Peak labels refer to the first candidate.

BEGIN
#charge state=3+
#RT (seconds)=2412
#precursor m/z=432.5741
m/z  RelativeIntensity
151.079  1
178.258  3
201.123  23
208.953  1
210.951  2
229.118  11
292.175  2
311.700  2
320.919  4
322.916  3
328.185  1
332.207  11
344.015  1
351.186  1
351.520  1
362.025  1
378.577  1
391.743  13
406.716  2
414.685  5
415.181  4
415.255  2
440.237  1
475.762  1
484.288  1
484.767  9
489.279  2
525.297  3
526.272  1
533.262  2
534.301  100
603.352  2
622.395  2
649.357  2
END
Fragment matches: 489.279 (y5); 406.716 (y8++); 484.767 (y9++); 534.301 (y10++); 229.118 (b2); 328.185 (b3); 484.288 (b4); 475.762 (y9-H2O++); 525.297 (y10-H2O++); 201.123 (a2)
Leading candidate: DIVRPPESGLGR
Confidence: 90%
Alternative assignments: nothing close
Formula: C55H94N18O18 | Calculated mass: 1294.6993 Da | Bond coverage: 4 of 11 | Source protein: Epidermal growth factor receptor kinase substrate 8 (EPS8, Q12929) | Position in protein: 586-597 | Species: Homo sapiens | Order taken from the database: D1-I2, P5-E7, S8-R12

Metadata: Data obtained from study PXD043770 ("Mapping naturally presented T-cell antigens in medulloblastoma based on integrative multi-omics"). Sample from Homo sapiens. Sample conditions: material: brain tumor tissue; clinical group: medulloblastoma; extract: HLA class I immunoprecipitation (W6/32). The peptides were measured without protease digestion. Which instrument and fragmentation? Orbitrap Fusion Lumos and CID.